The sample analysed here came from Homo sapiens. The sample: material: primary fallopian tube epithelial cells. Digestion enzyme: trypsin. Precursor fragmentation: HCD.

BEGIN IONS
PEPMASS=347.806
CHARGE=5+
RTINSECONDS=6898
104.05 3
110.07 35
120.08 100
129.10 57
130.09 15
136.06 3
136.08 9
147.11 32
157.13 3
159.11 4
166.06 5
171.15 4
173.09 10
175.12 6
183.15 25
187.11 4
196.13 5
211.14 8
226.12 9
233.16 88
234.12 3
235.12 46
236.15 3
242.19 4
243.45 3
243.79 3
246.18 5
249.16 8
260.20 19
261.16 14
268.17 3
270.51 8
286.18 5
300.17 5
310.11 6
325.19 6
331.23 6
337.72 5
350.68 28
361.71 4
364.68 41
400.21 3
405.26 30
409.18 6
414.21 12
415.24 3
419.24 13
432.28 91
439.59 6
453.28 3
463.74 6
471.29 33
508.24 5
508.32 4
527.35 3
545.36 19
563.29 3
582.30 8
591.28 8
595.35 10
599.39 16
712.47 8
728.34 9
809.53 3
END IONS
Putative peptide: PHLAN[+0.9840]GHVVPIKPQVK (confidence 99%)
Mods: deamidation on N5
Theoretical neutral mass: 1733.9941 Da
Intensity explained: 43%
Bond coverage: 11 of 15
Taxon: Homo sapiens
Order taken from the database: P1-H2, L3-A4, N5-G6, P13-Q14
Ion assignments:
110.07	imm(H)
129.10	y1-H2O
130.09	y1-NH3
147.11	y1
235.12	b2
236.15	y4++
243.45	b7+++
246.18	y2
270.51	y7+++
310.11	N[+0.9840]GH internal
325.19	PQV internal
364.68	b7++
405.26	y7++
409.18	N[+0.9840]GHV internal
414.21	b8++
419.24	b4
439.59	y12+++
453.28	y4-H2O
463.74	b9++
471.29	y4
563.29	a6
591.28	b6
599.39	y5
712.47	y6
728.34	b7
809.53	y7